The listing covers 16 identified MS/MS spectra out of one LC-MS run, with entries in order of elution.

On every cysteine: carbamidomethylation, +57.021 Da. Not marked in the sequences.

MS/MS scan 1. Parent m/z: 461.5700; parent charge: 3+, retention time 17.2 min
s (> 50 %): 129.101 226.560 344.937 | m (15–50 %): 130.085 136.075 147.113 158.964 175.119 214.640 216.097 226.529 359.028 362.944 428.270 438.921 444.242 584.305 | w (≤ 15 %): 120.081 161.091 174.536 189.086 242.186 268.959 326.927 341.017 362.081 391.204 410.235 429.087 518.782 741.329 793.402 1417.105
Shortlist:
- SQMAALTHDPRR (90%)
Cleavages seen: 5 of 11; Residues the ladder does not order: S1-Q2, A4-L6, T7-D9, P10-R11
Fragment annotation: 175.119 = y1 | 428.270 = y3 | 214.640 = y3^2 | 391.204 = y6^2 | 518.782 = y9^2 | 584.305 = y10^2 | 216.097 = b2

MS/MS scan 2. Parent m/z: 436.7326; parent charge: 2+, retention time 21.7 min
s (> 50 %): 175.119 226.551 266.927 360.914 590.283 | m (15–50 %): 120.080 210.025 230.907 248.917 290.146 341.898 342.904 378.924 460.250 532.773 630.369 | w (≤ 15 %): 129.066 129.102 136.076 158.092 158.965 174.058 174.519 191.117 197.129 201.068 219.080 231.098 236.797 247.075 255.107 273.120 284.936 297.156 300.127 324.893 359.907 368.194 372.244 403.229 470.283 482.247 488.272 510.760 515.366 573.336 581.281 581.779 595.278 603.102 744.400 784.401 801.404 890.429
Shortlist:
- AGNGLGIDR (99%)
Cleavages seen: 6 of 8; Residues the ladder does not order: A1-G2, N3-G4
Fragment annotation: 175.119 = y1 | 290.146 = y2 | 403.229 = y3 | 460.250 = y4 | 573.336 = y5 | 744.400 = y7 | 129.066 = b2 | 300.127 = b4 | 158.092 = y1-NH3 | 273.120 = y2-NH3 | 784.401 = y8-NH3

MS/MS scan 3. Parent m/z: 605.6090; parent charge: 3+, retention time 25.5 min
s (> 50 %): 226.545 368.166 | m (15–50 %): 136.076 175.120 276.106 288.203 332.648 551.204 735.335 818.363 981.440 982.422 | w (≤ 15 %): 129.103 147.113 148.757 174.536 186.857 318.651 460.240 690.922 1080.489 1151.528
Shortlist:
- HM(ox)EHIAVYGEDNDLR (99%)
Cleavages seen: 7 of 14; Residues the ladder does not order: H1-H4, G9-D13
Fragment annotation: 175.120 = y1 | 288.203 = y2 | 818.363 = y7 | 981.440 = y8 | 1080.489 = y9 | 1151.528 = y10 | 551.204 = b4 | 276.106 = b4^2 | 332.648 = b5^2 | 735.335 = b6 | 368.166 = b6^2 | 136.076 = imm Y

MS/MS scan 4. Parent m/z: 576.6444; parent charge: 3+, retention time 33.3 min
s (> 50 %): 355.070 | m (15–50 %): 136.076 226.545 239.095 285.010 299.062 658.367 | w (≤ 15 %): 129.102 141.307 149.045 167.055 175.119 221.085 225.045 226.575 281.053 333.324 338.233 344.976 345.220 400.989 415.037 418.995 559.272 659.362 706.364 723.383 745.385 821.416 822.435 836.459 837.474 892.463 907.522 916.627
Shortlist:
- AAIHTQTLAYGQQGLR (90%)
Cleavages seen: 6 of 15; Residues the ladder does not order: A1-T7, G11-Q13, G14-L15
Fragment annotation: 175.119 = y1 | 345.220 = y3 | 658.367 = y6 | 821.416 = y7 | 892.463 = y8 | 723.383 = b7 | 836.459 = b8 | 659.362 = y12-H2O^2 | 706.364 = b7-NH3 | 136.076 = imm Y

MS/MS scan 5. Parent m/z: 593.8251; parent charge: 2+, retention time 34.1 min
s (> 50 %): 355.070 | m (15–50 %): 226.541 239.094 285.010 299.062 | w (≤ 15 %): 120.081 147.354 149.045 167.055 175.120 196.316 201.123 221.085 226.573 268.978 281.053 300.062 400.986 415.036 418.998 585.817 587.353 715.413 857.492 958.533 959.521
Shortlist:
- EVTAAQAELVR (90%)
Cleavages seen: 5 of 10; Residues the ladder does not order: E1-V2, A7-V10
Fragment annotation: 175.120 = y1 | 587.353 = y5 | 715.413 = y6 | 857.492 = y8 | 958.533 = y9 | 201.123 = a2

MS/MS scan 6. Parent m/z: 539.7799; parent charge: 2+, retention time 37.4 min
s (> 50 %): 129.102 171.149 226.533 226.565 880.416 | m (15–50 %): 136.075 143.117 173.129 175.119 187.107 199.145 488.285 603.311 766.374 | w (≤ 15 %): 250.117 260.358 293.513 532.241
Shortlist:
- VVNYDELAR (99%)
Cleavages seen: 5 of 8; Residues the ladder does not order: E6-A8
Fragment annotation: 175.119 = y1 | 488.285 = y4 | 603.311 = y5 | 766.374 = y6 | 880.416 = y7 | 199.145 = b2 | 171.149 = a2 | 136.075 = imm Y

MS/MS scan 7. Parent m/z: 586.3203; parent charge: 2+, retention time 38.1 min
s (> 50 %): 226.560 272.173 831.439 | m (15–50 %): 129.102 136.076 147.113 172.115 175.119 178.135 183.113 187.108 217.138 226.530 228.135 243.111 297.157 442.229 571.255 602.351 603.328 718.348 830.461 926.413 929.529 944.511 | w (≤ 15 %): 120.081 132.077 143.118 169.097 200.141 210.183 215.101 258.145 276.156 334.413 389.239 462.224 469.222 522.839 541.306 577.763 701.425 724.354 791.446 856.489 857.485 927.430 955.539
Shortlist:
- GGQVEVNVLEK (99%)
Cleavages seen: 7 of 10; Residues the ladder does not order: G1-Q3, N7-V8
Fragment annotation: 147.113 = y1 | 276.156 = y2 | 389.239 = y3 | 602.351 = y5 | 701.425 = y6 | 830.461 = y7 | 929.529 = y8 | 243.111 = b3 | 129.102 = y1-H2O | 258.145 = y2-H2O

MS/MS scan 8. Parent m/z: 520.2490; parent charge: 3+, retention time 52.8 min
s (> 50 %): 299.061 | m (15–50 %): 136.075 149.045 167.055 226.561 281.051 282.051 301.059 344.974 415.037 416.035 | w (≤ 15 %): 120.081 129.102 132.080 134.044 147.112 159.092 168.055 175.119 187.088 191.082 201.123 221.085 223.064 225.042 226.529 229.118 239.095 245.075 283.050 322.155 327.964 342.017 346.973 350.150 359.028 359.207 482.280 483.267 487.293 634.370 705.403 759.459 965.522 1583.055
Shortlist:
- YWEDPYAFKPSR (90%)
Cleavages seen: 7 of 11; Residues the ladder does not order: Y1-W2, E3-D4, P5-Y6, P10-S11
Fragment annotation: 175.119 = y1 | 359.207 = y3 | 487.293 = y4 | 634.370 = y5 | 705.403 = y6 | 965.522 = y8 | 483.267 = y8^2 | 350.150 = b2 | 322.155 = a2 | 120.081 = imm F | 136.075 = imm Y | 159.092 = imm W

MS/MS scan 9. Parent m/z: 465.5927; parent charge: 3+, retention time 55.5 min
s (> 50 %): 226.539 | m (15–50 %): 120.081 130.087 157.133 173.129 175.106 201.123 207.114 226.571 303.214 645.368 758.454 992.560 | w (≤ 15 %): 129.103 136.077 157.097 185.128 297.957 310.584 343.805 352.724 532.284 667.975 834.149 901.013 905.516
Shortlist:
- TTSLSFLLNDKR (99%)
Cleavages seen: 6 of 11; Residues the ladder does not order: T1-L4, N9-D10, K11-R12
Fragment annotation: 303.214 = y2 | 532.284 = y4 | 645.368 = y5 | 758.454 = y6 | 905.516 = y7 | 992.560 = y8 | 175.106 = a2 | 120.081 = imm F

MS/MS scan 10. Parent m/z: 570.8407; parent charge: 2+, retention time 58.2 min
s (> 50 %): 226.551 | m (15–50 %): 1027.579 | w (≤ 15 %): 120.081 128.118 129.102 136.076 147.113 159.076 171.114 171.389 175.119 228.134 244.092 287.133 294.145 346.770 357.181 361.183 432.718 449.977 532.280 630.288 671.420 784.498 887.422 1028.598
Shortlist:
- IGGELANVIVR (99%)
Cleavages seen: 6 of 10; Residues the ladder does not order: A6-V10
Fragment annotation: 175.119 = y1 | 671.420 = y6 | 784.498 = y7 | 1027.579 = y10 | 171.114 = b2 | 228.134 = b3 | 357.181 = b4 | 244.092 = internal-GGE

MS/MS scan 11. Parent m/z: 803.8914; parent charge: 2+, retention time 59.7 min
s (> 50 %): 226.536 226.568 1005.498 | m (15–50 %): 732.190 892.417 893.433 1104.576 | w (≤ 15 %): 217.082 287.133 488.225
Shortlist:
- TDSAQVLGMEEAVTR (90%)
Cleavages seen: 4 of 14; Residues the ladder does not order: T1-D2, S3-Q5, G8-R15
Fragment annotation: 892.417 = y8 | 1005.498 = y9 | 1104.576 = y10 | 217.082 = b2 | 287.133 = internal-SAQ

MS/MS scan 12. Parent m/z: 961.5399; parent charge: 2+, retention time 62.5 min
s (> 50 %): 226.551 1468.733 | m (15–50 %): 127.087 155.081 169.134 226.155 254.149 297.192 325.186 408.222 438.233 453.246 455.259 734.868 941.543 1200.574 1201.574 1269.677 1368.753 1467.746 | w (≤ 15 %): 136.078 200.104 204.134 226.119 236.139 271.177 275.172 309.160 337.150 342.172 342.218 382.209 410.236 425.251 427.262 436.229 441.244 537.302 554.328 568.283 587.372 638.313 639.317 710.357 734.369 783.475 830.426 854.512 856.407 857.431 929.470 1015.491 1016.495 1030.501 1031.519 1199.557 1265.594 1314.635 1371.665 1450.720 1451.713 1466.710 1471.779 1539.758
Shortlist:
- LGANVVVNDVSAPAAQAVVK (90%)
Cleavages seen: 6 of 19; Residues the ladder does not order: L1-V5, N8-V10, P13-K20
Fragment annotation: 783.475 = y8 | 854.512 = y9 | 941.543 = y10 | 1269.677 = y13 | 1368.753 = y14 | 455.259 = b5 | 554.328 = b6 | 438.233 = b5-NH3 | 537.302 = b6-NH3

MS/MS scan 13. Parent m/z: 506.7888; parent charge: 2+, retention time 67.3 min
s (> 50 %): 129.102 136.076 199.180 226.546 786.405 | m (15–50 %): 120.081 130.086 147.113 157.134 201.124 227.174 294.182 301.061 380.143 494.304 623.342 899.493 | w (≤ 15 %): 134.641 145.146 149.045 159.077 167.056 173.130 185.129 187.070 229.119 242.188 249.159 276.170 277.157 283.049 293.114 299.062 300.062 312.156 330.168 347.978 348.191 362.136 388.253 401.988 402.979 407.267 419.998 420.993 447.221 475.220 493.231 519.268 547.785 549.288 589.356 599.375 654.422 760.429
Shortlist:
- IIYESLFK (99%)
Cleavages seen: 7 of 7; Residues the ladder does not order: none
Fragment annotation: 147.113 = y1 | 294.182 = y2 | 407.267 = y3 | 494.304 = y4 | 623.342 = y5 | 786.405 = y6 | 899.493 = y7 | 227.174 = b2 | 129.102 = y1-H2O | 130.086 = y1-NH3 | 276.170 = y2-H2O | 277.157 = y2-NH3 | 199.180 = a2 | 173.130 = internal-SL-CO | 201.124 = internal-SL | 293.114 = internal-YE | 312.156 = internal-ESL-H2O | 330.168 = internal-ESL | 348.191 = internal-SLF | 362.136 = internal-YES-H2O | 380.143 = internal-YES | 493.231 = internal-IYES | 120.081 = imm F | 136.076 = imm Y

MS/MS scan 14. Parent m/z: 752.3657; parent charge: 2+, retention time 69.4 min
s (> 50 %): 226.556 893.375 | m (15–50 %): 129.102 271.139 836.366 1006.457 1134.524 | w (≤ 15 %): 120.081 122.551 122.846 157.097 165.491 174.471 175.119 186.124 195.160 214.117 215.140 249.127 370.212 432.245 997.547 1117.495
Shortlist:
- GVNVQLGPMMNMGR (99%)
Cleavages seen: 7 of 13; Residues the ladder does not order: G1-V2, P8-G13
Fragment annotation: 175.119 = y1 | 836.366 = y7 | 893.375 = y8 | 1006.457 = y9 | 1134.524 = y10 | 157.097 = b2 | 271.139 = b3 | 370.212 = b4 | 1117.495 = y10-NH3 | 129.102 = a2 | 186.124 = internal-VN-CO | 214.117 = internal-VN

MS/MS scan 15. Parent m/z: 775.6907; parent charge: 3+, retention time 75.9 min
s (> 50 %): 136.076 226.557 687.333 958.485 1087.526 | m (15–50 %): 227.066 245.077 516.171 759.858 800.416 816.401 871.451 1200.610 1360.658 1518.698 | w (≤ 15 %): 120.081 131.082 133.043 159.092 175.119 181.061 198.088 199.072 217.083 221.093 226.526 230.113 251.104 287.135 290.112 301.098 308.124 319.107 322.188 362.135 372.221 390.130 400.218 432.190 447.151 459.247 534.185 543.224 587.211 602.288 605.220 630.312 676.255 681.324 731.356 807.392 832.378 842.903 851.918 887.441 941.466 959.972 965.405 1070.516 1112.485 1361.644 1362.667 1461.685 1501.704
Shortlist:
- EDYGSAALGTCLESAIGGNHFR (99%)
Cleavages seen: 17 of 21; Residues the ladder does not order: E1-D2, Y3-S5, G18-N19
Fragment annotation: 175.119 = y1 | 322.188 = y2 | 459.247 = y3 | 630.312 = y5 | 687.333 = y6 | 800.416 = y7 | 871.451 = y8 | 958.485 = y9 | 1087.526 = y10 | 1200.610 = y11 | 1360.658 = y12 | 1461.685 = y13 | 731.356 = y13^2 | 1518.698 = y14 | 759.858 = y14^2 | 816.401 = y15^2 | 851.918 = y16^2 | 887.441 = y17^2 | 245.077 = b2 | 941.466 = y9-NH3 | 1070.516 = y10-NH3 | 1501.704 = y14-NH3 | 807.392 = y15-H2O^2 | 842.903 = y16-H2O^2 | 227.066 = b2-H2O | 390.130 = b3-H2O | 447.151 = b4-H2O | 534.185 = b5-H2O | 605.220 = b6-H2O | 676.255 = b7-H2O | 217.083 = a2 | 221.093 = internal-YG | 230.113 = internal-SAA | 287.135 = internal-GSAA | 290.112 = internal-YGS-H2O | 301.098 = internal-GTC-H2O | 308.124 = internal-YGS | 319.107 = internal-GTC | 432.190 = internal-LGTC | 120.081 = imm F | 133.043 = imm C(cam) | 136.076 = imm Y

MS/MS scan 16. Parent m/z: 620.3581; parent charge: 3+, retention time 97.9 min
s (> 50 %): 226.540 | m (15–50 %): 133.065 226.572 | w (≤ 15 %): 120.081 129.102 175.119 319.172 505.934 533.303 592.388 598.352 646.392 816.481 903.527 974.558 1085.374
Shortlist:
- AGKDLISSLASGLLTIGSR (90%)
Cleavages seen: 8 of 18; Residues the ladder does not order: A1-I6, S7-L9, G12-L13, T15-I16, G17-S18
Fragment annotation: 175.119 = y1 | 319.172 = y3 | 533.303 = y5 | 646.392 = y6 | 816.481 = y8 | 903.527 = y9 | 974.558 = y10 | 598.352 = b6

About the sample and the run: Source species: Fomitopsis pinicola. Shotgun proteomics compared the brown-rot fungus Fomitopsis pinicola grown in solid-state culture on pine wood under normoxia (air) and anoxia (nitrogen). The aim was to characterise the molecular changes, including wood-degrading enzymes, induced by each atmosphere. For digestion, trypsin was used. Data were collected on Orbitrap Exploris 480.